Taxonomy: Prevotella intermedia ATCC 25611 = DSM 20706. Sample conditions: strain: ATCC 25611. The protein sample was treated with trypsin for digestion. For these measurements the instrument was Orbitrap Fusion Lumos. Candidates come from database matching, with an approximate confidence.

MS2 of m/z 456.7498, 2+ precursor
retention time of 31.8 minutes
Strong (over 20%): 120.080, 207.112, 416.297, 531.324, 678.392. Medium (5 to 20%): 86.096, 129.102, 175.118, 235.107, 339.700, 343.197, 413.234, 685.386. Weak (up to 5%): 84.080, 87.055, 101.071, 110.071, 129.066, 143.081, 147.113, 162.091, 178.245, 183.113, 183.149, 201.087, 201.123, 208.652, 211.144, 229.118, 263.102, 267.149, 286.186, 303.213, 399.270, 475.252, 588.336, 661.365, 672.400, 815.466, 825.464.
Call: SFFDIKR (99%)
Theoretical neutral mass: 911.4865 Da
Bonds covered: 6 of 6
Peptide ends: one end was not made by the enzyme
Ion assignments: {"207.112": "a2", "678.392": "y5", "120.080": "immonium F", "531.324": "y4", "416.297": "y3", "339.700": "y5(2+)", "235.107": "b2", "175.118": "y1", "86.096": "immonium L/I", "413.234": "y6(2+)", "303.213": "y2", "661.365": "y5-NH3", "84.080": "immonium K-NH3", "399.270": "y3-NH3", "263.102": "int(FD)", "286.186": "y2-NH3", "825.464": "y6", "201.123": "int(DI-CO)", "229.118": "int(DI)"}